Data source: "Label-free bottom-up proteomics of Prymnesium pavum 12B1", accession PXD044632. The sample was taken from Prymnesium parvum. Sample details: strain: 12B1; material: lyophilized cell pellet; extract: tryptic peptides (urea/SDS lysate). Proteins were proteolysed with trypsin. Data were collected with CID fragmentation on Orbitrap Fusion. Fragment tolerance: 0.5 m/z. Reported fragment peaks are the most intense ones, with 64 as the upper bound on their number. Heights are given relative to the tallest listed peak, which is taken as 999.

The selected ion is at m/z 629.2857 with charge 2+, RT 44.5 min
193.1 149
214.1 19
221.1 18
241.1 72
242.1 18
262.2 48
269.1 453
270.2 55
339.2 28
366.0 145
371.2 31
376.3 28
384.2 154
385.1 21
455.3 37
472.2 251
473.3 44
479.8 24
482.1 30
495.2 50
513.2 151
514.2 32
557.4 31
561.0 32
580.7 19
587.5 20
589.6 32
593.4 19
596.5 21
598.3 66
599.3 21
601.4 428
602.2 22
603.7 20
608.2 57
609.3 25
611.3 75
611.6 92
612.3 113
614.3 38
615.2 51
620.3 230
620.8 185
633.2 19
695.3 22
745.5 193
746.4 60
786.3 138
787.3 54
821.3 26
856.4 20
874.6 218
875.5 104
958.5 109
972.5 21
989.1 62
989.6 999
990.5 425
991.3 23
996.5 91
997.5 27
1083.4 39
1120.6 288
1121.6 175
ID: HMDELC[+57.0215]PISR (99%)
Chemical formula: C51H84N16O17S2 | Theoretical neutral mass: 1256.5642 Da | Precursor mass error: -5.8 ppm | Explained intensity: 71% | Backbone bonds with an ion: 7 of 9 | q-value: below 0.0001 | From protein: Phospholipase B-like (AB1Y20_011495, A0AB34IJY7) | Location: 170-179 | Taxon: Prymnesium parvum
Identified fragments:
262.2 y2
472.2 y4
745.5 y6
874.6 y7
989.6 y8
1120.6 y9
269.1 b2
384.2 b3
513.2 b4
786.3 b6
996.5 b8
1083.4 b9
455.3 y4-NH3
614.3 y5-H2O
856.4 y7-H2O
972.5 y8-NH3
366.0 b3-H2O
608.2 b5-H2O
241.1 a2
598.3 a5
620.3 precursor-H2O^2
385.1 b3+i
473.3 y4+i
514.2 b4+i
609.3 b5-H2O+i
746.4 y6+i
787.3 b6+i
875.5 y7+i
990.5 y8+i
997.5 b8+i
1121.6 y9+i